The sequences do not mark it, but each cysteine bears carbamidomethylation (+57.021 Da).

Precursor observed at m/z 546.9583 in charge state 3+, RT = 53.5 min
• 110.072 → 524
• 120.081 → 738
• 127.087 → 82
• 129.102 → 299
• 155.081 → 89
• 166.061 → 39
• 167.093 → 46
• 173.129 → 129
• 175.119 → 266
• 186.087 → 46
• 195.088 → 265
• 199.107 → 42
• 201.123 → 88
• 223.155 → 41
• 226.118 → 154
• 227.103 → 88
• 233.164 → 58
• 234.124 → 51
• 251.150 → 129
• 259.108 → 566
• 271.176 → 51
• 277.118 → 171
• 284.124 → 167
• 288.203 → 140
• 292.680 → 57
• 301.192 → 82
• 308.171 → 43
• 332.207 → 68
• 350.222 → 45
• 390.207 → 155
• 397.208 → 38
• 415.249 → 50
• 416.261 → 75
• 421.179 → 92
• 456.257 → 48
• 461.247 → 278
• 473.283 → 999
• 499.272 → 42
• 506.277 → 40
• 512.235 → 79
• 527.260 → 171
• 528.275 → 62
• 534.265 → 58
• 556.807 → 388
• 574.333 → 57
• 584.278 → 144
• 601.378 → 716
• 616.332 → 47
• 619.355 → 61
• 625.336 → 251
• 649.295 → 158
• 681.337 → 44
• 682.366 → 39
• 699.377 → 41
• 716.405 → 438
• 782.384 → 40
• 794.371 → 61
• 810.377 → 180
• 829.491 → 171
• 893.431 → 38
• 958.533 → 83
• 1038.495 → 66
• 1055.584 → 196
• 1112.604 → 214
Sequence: (ac)-SFLHGPELDKGQLR, 99%
Modifications: acetylation on the N-terminus; Share of listed intensity explained: 79%; Cleavages seen: 12 of 13; Protein's organism: Homo sapiens; Measured neutral mass: 1637.853 Da; Residues the ladder does not order: S1-F2
Matched peaks:
- 110.072: imm H
- 120.081: imm F
- 127.087: int GP-CO
- 155.081: int GP
- 167.093: int HG-CO
- 175.119: y1
- 186.087: int GQ
- 195.088: int HG
- 199.107: int PE-CO
- 223.155: int LH-CO
- 227.103: int PE
- 251.150: int LH
- 259.108: b2-H2O
- 271.176: y2-NH3
- 277.118: b2
- 284.124: int GPE
- 288.203: y2
- 292.680: y5-NH3(2+)
- 301.192: y5(2+)
- 308.171: int LHG
- 397.208: int GPEL
- 415.249: y7(2+)
- 416.261: y3
- 456.257: y4-NH3
- 473.283: y4
- 527.260: b4
- 556.807: y10(2+)
- 584.278: b5
- 601.378: y5
- 616.332: y11-H2O(2+)
- 625.336: y11(2+)
- 681.337: b6
- 699.377: y6-NH3
- 716.405: y6
- 782.384: a7
- 810.377: b7
- 829.491: y7
- 958.533: y8
- 1038.495: b9
- 1055.584: y9
- 1112.604: y10

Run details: This sample is of Homo sapiens origin. The digest was prepared with trypsin. The peptide ions were fragmented by HCD.